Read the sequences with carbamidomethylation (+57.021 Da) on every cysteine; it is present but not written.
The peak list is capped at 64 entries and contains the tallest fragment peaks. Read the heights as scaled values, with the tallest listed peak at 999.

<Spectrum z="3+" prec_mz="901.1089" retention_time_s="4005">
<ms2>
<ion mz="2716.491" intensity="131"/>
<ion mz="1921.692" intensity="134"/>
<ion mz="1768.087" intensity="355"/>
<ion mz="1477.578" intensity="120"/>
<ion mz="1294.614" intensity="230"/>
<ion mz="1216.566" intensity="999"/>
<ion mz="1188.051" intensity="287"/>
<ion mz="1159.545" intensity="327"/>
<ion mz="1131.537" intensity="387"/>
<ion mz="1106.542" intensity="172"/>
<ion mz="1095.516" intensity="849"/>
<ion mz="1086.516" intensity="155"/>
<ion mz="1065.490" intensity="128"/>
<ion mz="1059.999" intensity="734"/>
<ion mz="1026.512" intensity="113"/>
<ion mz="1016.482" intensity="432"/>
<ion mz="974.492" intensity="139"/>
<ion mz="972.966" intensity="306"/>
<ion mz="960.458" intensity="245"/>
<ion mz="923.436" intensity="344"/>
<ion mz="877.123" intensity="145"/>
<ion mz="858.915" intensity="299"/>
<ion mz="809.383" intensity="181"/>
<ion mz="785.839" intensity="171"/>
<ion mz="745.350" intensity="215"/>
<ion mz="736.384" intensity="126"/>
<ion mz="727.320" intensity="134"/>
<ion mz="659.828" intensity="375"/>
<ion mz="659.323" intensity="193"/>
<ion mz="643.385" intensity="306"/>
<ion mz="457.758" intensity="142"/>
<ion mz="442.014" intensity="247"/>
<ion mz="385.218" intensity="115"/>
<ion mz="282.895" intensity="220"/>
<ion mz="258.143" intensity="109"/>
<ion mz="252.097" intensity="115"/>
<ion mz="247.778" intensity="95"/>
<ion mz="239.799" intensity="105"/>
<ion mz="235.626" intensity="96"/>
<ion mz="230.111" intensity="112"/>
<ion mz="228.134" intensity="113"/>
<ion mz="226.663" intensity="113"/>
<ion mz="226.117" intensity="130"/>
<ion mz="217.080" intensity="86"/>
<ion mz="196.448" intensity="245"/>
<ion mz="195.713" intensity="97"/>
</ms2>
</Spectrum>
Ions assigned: 643.385 (y6); 457.758 (y8^2+ +RD); 659.323 (y12^2+); 745.350 (y14^2+ +GD); 809.383 (y15^2+ +Q); 858.915 (y16^2+ +V); 923.436 (y17^2+ +E); 972.966 (y18^2+ +V); 1016.482 (y19^2+ +S); 1059.999 (y20^2+ +S); 1095.516 (y21^2+ +A); 1159.545 (y23^2+ +GA); 1188.051 (y24^2+ +G); 1216.566 (y25^2+ +G); 1294.614 (y27^2+ +GV); 1086.516 (b23^2+); 385.218 (y3-NH3); 228.134 (int VQ); 230.111 (int AAS)
Candidates:
* IGVGGGAASSVEVQGDNSSDRDLGAVQR	confident
Mods: none
Monoisotopic mass: 2700.3063 Da
Share of listed intensity explained: 58%
From protein: Phosphoribosylformylglycinamidine synthase (PFAS, A0A671VX58)
Residues: 521-548
Protein's organism: Sparus aurata
Measured neutral mass: 2700.305 Da

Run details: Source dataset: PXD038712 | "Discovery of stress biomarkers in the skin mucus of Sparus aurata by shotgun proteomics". Sample species: Sparus aurata. Conditions of this sample: material: skin mucus; treatment: hypoxia. Digested with trypsin. The peptides were measured on Q Exactive.